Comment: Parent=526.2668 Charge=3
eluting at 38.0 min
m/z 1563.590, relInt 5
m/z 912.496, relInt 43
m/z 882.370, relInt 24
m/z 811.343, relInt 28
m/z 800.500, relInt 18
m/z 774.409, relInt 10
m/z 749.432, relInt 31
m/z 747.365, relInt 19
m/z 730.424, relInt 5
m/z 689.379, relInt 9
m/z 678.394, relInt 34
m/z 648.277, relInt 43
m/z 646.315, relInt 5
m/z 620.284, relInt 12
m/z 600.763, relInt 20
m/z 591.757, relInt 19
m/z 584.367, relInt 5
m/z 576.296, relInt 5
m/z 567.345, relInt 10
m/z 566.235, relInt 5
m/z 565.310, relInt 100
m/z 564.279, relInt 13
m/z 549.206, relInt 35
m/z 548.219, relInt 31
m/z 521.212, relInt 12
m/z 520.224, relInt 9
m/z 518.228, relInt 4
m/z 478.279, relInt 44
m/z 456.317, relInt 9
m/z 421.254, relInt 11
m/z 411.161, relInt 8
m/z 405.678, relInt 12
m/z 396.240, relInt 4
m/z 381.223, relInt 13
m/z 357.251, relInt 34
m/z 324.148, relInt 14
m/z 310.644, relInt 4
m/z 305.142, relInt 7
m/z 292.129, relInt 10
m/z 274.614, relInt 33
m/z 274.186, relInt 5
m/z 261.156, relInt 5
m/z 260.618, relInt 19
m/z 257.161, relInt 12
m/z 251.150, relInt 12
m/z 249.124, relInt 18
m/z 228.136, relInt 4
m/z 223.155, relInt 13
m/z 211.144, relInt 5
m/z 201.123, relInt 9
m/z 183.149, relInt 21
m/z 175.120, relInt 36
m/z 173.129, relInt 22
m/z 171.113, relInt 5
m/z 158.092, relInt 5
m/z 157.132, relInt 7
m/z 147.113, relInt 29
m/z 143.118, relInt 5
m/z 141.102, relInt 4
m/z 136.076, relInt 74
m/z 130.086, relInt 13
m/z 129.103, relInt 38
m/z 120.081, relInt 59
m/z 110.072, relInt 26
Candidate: QGENHVYALSGFVR
Match confidence: 0.99
PTMs: none
Molecular formula: C70H105N21O21
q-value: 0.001
Protein: 40S ribosomal protein S21 (BJF96_g9534, A0A2J8BQT4)
Protein's organism: Verticillium dahliae
Order not fixed by the main ion series: Q1-H5
Fragment annotation: 110.072 = imm(H), 120.081 = imm(F), 136.076 = imm(Y), 158.092 = a2, 173.129 = int LS-CO, 175.120 = y1, 201.123 = int LS, 257.161 = y2-NH3, 274.186 = y2, 274.614 = b5-H2O++, 292.129 = int SGF, 324.148 = b6-H2O++, 405.678 = b7-H2O++, 411.161 = b4-H2O, 421.254 = y3, 478.279 = y4, 548.219 = b5-H2O, 549.206 = b5-NH3, 565.310 = y5, 566.235 = b5, 648.277 = b6-NH3, 678.394 = y6, 749.432 = y7, 811.343 = b7-NH3, 882.370 = b8-NH3, 912.496 = y8

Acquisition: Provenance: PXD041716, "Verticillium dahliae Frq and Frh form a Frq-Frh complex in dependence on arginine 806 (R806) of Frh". The origin of the sample is Verticillium dahliae JR2. Conditions of this sample: strain: JR2; material: mycelium; medium: simulated xylem medium (liquid); time: 2 days. Protease for the digest: trypsin. Precursors were fragmented using HCD; instrument: Q Exactive HF.